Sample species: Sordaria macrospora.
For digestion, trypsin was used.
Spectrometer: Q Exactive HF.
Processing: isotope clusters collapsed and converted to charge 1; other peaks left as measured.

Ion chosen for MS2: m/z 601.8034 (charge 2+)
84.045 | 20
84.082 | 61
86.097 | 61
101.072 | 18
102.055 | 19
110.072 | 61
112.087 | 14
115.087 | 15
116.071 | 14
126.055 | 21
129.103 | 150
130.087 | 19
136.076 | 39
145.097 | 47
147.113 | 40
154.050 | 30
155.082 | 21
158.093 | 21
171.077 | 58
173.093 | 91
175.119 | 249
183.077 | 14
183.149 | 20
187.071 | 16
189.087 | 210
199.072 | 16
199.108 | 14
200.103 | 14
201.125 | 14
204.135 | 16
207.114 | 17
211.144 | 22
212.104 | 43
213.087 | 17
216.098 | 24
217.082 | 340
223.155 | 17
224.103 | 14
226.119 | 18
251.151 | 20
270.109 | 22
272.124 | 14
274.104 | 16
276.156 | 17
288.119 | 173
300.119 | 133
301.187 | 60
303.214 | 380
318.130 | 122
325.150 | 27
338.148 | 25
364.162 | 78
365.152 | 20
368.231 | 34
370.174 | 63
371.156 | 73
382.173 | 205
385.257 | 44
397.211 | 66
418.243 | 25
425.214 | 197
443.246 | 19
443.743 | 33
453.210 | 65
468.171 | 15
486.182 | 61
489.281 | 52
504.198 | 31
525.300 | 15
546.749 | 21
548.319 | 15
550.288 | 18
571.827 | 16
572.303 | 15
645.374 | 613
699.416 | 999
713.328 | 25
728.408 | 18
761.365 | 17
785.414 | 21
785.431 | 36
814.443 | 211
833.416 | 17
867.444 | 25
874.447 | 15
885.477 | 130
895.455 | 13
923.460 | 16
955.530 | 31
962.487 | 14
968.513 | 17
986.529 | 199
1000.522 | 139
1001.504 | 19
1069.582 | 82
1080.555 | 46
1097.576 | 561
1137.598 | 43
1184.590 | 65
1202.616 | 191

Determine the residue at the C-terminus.
Arginine, R.

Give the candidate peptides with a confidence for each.
SETADPLADKR
Confidence: confident, 99%
Runners-up: -

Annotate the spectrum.
699.416 is y(6); 303.214 is y(2); 217.082 is b(2); 175.119 is y(1); 814.443 is y(7); 189.087 is a(2); 986.529 is y(9); 288.119 is int. TAD; 300.119 is b(3)-18; 885.477 is y(8); 318.130 is b(3); 173.093 is int. TA; 371.156 is b(4)-18; 397.211 is int. ADPL; 86.097 is imm L/I; 486.182 is b(5)-18; 84.082 is imm K-17; 489.281 is y(4); 145.097 is int. TA-28; 504.198 is b(5); 418.243 is y(3); 270.109 is int. TAD-18; 211.144 is int. PL; 158.093 is y(1)-17; 155.082 is int. TA-18; 84.045 is imm E-18; 183.149 is int. PL-28; 443.246 is y(8)(2+); 102.055 is imm E; 213.087 is int. DP; 968.513 is y(9)-18; 187.071 is int. AD; 199.072 is b(2)-18; 112.087 is imm R-17

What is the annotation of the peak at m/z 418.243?
The signal at m/z 418.243 is annotated y(3): the last 3 residues (DKR), charge 1+.

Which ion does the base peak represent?
m/z 699.416 is labelled y(6), which refers to the last 6 residues (PLADKR), charge 1+.

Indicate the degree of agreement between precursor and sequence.
The mass error is -1.4 ppm, as the calculated m/z is 601.8042.